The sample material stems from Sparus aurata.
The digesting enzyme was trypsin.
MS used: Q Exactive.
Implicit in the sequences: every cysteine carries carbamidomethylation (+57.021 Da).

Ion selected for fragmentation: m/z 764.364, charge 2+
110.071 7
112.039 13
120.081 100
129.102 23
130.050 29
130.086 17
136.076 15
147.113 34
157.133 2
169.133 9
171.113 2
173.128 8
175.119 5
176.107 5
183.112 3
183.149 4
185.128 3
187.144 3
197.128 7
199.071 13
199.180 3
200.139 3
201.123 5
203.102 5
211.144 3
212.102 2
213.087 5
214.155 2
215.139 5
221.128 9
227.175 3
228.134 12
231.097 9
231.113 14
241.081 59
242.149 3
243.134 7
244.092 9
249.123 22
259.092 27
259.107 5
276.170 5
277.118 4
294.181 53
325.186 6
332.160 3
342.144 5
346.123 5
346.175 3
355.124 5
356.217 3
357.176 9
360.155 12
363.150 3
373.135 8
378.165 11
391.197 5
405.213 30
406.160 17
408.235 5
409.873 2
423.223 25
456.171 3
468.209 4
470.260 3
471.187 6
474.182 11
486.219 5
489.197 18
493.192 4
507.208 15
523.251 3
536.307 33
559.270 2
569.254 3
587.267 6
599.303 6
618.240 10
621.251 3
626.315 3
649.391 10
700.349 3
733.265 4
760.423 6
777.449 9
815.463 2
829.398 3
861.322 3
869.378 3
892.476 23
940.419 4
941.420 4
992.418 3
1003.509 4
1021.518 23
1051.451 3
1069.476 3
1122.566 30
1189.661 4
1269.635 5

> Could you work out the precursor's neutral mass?
It is 1526.713 Da, since (m/z − 1.00728) × 2 gives that value.

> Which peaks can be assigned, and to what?
y1 = 147.11 | y2 = 294.18 | y3 = 423.22 | y4 = 536.31 | y5 = 649.39 | y6 = 777.45 | y7 = 892.48 | y8 = 1021.52 | y9 = 1122.57 | y10 = 1269.64 | b1 = 130.05 | b2 = 259.09 | b3 = 406.16 | b4 = 507.21 | b8 = 992.42 | y1-H2O = 129.10 | y1-NH3 = 130.09 | y2-H2O = 276.17 | y3-H2O = 405.21 | y6-NH3 = 760.42 | y8-H2O = 1003.51 | y10-H2O(2+) = 626.32 | b2-H2O = 241.08 | b4-H2O = 489.20 | b5-H2O = 618.24 | b6-H2O = 733.27 | b7-H2O = 861.32 | a2 = 231.10 | a3 = 378.17 | int IL-CO = 199.18 | int QI-CO = 214.16 | int LE-CO = 215.14 | int FT-CO = 221.13 | int IL = 227.18 | int FT-H2O = 231.11 | int QI = 242.15 | int LE = 243.13 | int DQ = 244.09 | int FT = 249.12 | int EF-H2O = 259.11 | int EF = 277.12 | int TED = 346.12 | int EDQ-H2O = 355.12 | int ILE = 356.22 | int DQI = 357.18 | int EDQ = 373.14 | int DQIL = 470.26 | int TEDQ = 474.18 | int EDQI = 486.22 | int FTED = 493.19 | Imm-F = 120.08

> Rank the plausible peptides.
  (ac)-SEFTEDQILEFK | firm, 99%

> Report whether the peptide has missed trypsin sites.
Missed sites: 0.